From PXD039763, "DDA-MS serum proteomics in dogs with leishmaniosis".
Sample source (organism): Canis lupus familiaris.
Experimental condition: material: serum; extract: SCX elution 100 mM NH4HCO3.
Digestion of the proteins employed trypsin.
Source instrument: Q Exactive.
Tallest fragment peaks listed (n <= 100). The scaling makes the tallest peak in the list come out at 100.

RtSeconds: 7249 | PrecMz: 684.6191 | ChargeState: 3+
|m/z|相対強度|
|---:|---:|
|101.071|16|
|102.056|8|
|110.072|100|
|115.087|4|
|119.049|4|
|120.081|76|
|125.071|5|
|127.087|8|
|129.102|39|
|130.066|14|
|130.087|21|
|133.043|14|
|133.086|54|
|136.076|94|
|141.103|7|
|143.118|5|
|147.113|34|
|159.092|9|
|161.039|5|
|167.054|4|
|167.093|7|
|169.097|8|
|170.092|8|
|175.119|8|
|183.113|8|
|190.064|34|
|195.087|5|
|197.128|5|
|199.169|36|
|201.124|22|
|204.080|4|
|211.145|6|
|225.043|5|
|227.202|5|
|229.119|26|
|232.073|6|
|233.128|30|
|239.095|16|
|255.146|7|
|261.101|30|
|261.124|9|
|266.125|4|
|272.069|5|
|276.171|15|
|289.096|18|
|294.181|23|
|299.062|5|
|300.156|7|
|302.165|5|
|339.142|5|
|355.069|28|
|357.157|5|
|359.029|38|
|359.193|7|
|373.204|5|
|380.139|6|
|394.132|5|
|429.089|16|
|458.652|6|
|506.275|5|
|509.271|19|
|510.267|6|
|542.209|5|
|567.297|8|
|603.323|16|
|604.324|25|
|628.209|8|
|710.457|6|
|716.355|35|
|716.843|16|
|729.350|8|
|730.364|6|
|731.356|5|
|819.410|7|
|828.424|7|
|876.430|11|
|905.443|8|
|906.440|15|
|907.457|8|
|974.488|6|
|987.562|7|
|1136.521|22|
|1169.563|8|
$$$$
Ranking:
1. (cam)-C(cam)AC(cam)SNHEPYFGYSGAFK (likely)
2. C(cam)AC(cam)SNH(cam)EPYFGYSGAFK (long shot)
Precursor neutral mass: 2050.835 Da
Peak labels for the first candidate: 147.113 y1 +K, 294.181 y2 +F, 183.113 y3++ +A, 509.271 y5 +SG, 729.350 y7 +GY, 876.430 y8 +F, 1136.521 y10 +PY, 289.096 b2 +(cam)-C(cam)A, 394.132 b6++, 458.652 b7++ +E, 129.102 y1-H2O, 130.087 y1-NH3, 276.171 y2-H2O, 190.064 a1, 261.101 a2, 339.142 int SNH, 102.056 immonium E, 110.072 immonium H, 120.081 immonium F, 133.043 immonium C(cam), 136.076 immonium Y